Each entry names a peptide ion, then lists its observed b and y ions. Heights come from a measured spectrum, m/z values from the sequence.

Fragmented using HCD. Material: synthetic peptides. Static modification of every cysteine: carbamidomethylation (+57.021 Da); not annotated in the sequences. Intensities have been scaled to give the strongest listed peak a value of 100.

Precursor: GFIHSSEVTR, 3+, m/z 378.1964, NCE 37
175.12 52 y1
205.10 8 b2
276.17 54 y2
375.24 46 y3
408.20 25 y7(2+)
504.28 14 y4
542.27 2 b5
591.31 29 y5
678.34 100 y6
815.40 7 y7

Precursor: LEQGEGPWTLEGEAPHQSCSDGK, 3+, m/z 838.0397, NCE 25
147.11 2 y1
204.13 8 y2
243.13 26 b2
371.19 19 b3
428.21 8 b4
508.22 11 y9(2+)
543.74 8 y10(2+)
557.26 12 b5
614.28 3 b6
636.77 15 y12(2+)
701.29 12 y13(2+)
757.83 22 y14(2+)
808.35 28 y15(2+)
901.39 4 y16(2+)
949.92 50 y17(2+)
978.43 100 y18(2+)
1015.43 22 y9
1042.95 21 y19(2+)
1071.46 100 y20(2+)
1086.46 3 y10
1135.49 36 y21(2+)
1200.01 4 y22(2+)
1272.53 4 y12
1401.57 3 y13
1514.65 4 y14

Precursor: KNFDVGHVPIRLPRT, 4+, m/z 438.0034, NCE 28
120.07 1 y1
243.15 1 b2
253.12 1 b4(2+)
284.85 1 y7(3+)
363.56 31 y9(3+)
373.22 3 y3
378.25 1 y6(2+)
382.57 20 y10(3+)
390.21 2 b3
399.70 19 b7(2+)
415.59 45 y11(3+)
421.90 1 b11(3+)
426.77 100 y7(2+)
449.23 5 b8(2+)
453.93 4 y12(3+)
476.31 48 y8(2+)
486.30 2 y4
497.76 1 b9(2+)
502.96 19 y13(3+)
505.24 24 b4
540.97 21 y14(3+)
544.84 22 y9(2+)
554.30 1 b10(2+)
573.35 49 y10(2+)
604.31 2 b5
622.88 17 y11(2+)
661.33 7 b6
680.40 28 y12(2+)
753.93 3 y13(2+)
798.39 4 b7
852.54 1 y7

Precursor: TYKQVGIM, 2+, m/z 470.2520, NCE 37
150.06 100 y1
263.14 7 y2
265.12 10 b2
320.16 1 y3
393.21 5 b3
419.23 1 y4
521.27 18 b4
547.29 1 y5
620.34 2 b5
675.39 7 y6
677.36 12 b6
790.45 1 b7

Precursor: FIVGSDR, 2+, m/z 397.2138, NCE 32
175.12 20 y1
261.16 11 b2
267.14 1 y5(2+)
290.15 1 y2
377.18 2 y3
434.20 31 y4
533.27 100 y5
646.35 8 y6

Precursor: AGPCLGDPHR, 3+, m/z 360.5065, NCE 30
129.07 10 b2
156.59 6 y2(2+)
175.12 34 y1
205.12 100 y3(2+)
226.12 2 b3
262.63 1 y4(2+)
291.14 1 y5(2+)
312.18 55 y2
347.69 2 y6(2+)
386.15 3 b4
409.23 71 y3
427.70 4 y7(2+)
476.23 2 y8(2+)
524.26 3 y4
581.28 21 y5
694.36 10 y6
854.39 8 y7

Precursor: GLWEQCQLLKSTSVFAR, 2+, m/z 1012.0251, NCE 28
171.11 1 b2
175.12 17 y1
246.16 10 y2
357.19 18 b3
393.22 29 y3
486.23 18 b4
492.29 8 y4
579.32 14 y5
614.29 11 b5
625.37 1 y11(2+)
680.37 22 y6
705.38 11 y12(2+)
767.40 100 y7
769.41 46 y13(2+)
774.32 10 b6
833.93 44 y14(2+)
895.50 79 y8
902.38 12 b7
926.97 76 y15(2+)
983.51 7 y16(2+)
1008.58 62 y9
1015.47 27 b8
1121.67 32 y10
1128.55 19 b9
1249.73 24 y11
1256.65 1 b10
1343.68 6 b11
1409.76 28 y12
1444.73 2 b12
1537.82 13 y13
1666.86 5 y14

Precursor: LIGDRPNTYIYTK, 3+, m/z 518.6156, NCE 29
147.11 5 y1
227.18 5 b2
248.16 6 y2
411.22 5 y3
524.31 1 y4
578.31 4 y9(2+)
635.82 2 y10(2+)
664.34 100 y11(2+)
720.88 26 y12(2+)
999.51 1 y8
1030.53 1 b9

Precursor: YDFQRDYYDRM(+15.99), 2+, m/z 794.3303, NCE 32
166.05 30 y1
279.10 37 b2
322.15 34 y2
655.29 79 y9(2+)
710.33 14 b5
711.81 30 b10(2+)
763.31 29 y5
825.35 68 b6
988.42 43 b7
1151.48 21 b8
1266.51 100 b9

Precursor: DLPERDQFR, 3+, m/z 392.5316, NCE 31
175.12 21 y1
229.12 6 b2
322.19 3 y2
361.19 14 y5(2+)
425.71 26 y6(2+)
450.25 13 y3
474.24 100 y7(2+)
565.27 6 y4

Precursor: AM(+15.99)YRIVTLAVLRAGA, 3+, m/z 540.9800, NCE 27
293.69 14 y6(2+)
374.21 21 y4
375.70 8 b6(2+)
426.23 36 b7(2+)
482.77 23 b8(2+)
487.30 81 y5
518.29 13 b9(2+)
586.37 86 y6
651.33 13 b5
657.40 100 y7
701.93 21 y13(2+)
702.41 24 b12(2+)
750.40 22 b6
770.49 22 y8
851.44 39 b7
871.54 19 y9
964.53 15 b8
1035.57 23 b9

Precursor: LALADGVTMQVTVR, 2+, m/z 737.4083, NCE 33
175.12 27 y1
185.13 64 b2
274.19 5 y2
298.21 29 b3
375.24 14 y3
474.30 9 y4
484.28 2 b5
602.36 15 y5
733.40 24 y6
834.45 100 y7
933.52 18 y8
990.54 60 y9
1099.58 8 b11
1105.57 74 y10
1176.60 51 y11
1289.69 9 y12

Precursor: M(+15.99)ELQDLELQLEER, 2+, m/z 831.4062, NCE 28
175.12 14 y1
277.09 77 b2
304.16 22 y2
390.17 97 b3
433.20 34 y3
518.23 17 b4
546.29 45 y4
633.25 20 b5
636.83 1 y10(2+)
674.35 47 y5
693.37 5 y11(2+)
746.34 10 b6
787.43 64 y6
875.38 12 b7
916.47 78 y7
988.47 8 b8
1029.56 55 y8
1116.52 5 b9
1144.58 100 y9
1229.61 3 b10
1272.64 98 y10
1385.73 45 y11
1514.77 3 y12

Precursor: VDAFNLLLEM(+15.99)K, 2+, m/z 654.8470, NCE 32
147.11 39 y1
215.10 100 b2
286.14 65 b3
294.15 43 y2
423.19 15 y3
536.27 68 y4
649.36 60 y5
762.44 31 y6
876.49 63 y7
1023.55 21 y8
1094.59 23 y9